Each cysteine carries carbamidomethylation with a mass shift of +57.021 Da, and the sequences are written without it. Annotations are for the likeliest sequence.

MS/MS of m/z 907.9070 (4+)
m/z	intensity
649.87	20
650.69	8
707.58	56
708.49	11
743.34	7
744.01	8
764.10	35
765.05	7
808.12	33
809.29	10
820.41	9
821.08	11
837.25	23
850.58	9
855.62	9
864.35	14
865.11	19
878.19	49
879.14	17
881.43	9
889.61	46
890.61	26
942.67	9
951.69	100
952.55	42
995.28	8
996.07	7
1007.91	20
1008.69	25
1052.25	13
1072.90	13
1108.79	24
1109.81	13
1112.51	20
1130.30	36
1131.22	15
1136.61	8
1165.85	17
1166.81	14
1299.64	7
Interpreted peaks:
ion	m/z
y11 2+	649.87
y12 2+ +D	707.58
y13 2+ +L	764.10
y14 2+ +L	820.41
y15 2+ +D	878.19
y16 2+ +F	951.69
y17 2+ +I	1007.91
y18 2+ +E	1072.90
y19 2+ +D	1130.30
y28 3+	1112.51
b9	1136.61
b10 +Y	1299.64
b12 2+ +AD	743.34
b13 2+ +E	808.12
b14 2+ +I	864.35
b17 2+ +FDL	1052.25
b18 2+ +L	1108.79
y20 2+ or b19 2+	1165.85
What it could be: {"MYIQDKVEEYADEIFDLLDN[+0.9840]GAHMYFCGLK": "75%"}
Observed mass: 3627.599 Da

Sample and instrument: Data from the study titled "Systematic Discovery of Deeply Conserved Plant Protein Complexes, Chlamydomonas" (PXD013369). The sample is from Chlamydomonas reinhardtii. Conditions of this sample: run type: fraction series; strain: UTEX 2337 (cell wall-less); material: whole cells; extract: nuclear extract (CelLytic PN kit); method: size exclusion fractionation (BioSep-SEC-s4000), Orbitrap Fusion; fraction: 34. Digested with trypsin. Expect fragment mass errors of up to 0.5 m/z.